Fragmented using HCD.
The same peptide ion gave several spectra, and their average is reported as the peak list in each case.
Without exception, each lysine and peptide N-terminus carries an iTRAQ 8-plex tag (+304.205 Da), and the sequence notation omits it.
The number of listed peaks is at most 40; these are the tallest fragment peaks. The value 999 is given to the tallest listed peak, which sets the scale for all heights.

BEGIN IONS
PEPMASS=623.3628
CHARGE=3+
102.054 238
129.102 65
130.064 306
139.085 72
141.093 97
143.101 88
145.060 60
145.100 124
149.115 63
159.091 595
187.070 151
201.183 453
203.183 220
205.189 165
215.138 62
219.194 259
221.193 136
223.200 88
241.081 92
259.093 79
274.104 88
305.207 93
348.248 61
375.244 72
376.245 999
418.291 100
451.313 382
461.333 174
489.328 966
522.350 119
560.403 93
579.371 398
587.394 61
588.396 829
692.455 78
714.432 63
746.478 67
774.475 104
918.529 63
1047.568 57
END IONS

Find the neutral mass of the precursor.
The expression (m/z − 1.00728) × 3 evaluates to 1867.067 Da.

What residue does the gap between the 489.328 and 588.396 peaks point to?
Subtraction gives 99.068, which matches the residue mass of valine (V) (99.068).

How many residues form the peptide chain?
Length: 12 residues.

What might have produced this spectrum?
#1 AIVWSGEELGAK [99%]

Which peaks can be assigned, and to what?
{"y1 +K": 451.313, "y2 +A": 522.350, "y3 +G": 579.371, "y4 +L": 692.455, "b1 +A": 376.245, "b2 +I": 489.328, "b3 +V": 588.396, "b4 +W": 774.475, "b6 +SG": 918.529, "b7 +E": 1047.568, "a1": 348.248, "a2": 461.333, "a3": 560.403, "a4": 746.478, "int(SG)": 145.060, "int(GE)": 187.070, "int(EE-H2O)": 241.081, "int(EE)": 259.093, "int(SGE)": 274.104, "Imm-E": 102.054, "Imm-W": 159.091, "whole tag": 305.207}

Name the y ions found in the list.
y1, y2, y3 and y4.